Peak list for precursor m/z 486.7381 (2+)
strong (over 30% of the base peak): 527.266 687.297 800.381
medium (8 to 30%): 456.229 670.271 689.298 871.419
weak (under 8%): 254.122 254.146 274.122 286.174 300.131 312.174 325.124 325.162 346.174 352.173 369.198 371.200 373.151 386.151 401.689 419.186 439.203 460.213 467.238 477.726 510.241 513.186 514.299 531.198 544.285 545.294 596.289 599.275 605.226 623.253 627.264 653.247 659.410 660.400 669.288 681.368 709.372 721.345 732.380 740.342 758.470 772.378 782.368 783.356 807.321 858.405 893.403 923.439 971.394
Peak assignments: 312.174 [y2]; 369.198 [y3]; 456.229 [y4]; 527.266 [y5]; 687.297 [y6]; 800.381 [y7]; 871.419 [y8]; 286.174 [b3]; 352.173 [y3-NH3]; 439.203 [y4-NH3]; 510.241 [y5-NH3]; 669.288 [y6-H2O]; 670.271 [y6-NH3]; 782.368 [y7-H2O]; 783.356 [y7-NH3]; 477.726 [precursor-H2O++]; 274.122 [int LC[Carbamidomethyl]]
Candidate sequences: {"TALC[Carbamidomethyl]ASGHR": "99%"}
Mods: carbamidomethylation on C4
Explained intensity: 80%
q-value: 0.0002
Source protein: Thymidylate kinase (Dtymk, P97930)
Cleavage: one end was not made by the enzyme
Order not fixed by the main ion series: H8-R9

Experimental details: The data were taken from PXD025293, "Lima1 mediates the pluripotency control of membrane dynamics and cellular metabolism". The material is from Mus musculus. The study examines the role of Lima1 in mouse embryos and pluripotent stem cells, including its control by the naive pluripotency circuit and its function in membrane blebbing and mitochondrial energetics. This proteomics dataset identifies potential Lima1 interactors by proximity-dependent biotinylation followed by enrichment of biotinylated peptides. Recorded for this sample: treatment: proximity-dependent biotinylation of Lima1 interactors; extract: anti-biotin antibody enrichment of biotinylated peptides. Enzyme used for proteolysis: trypsin. Recorded on timsTOF Pro. The peak lists were processed by MaxQuant, which moves fragments of known charge to their 1+ m/z.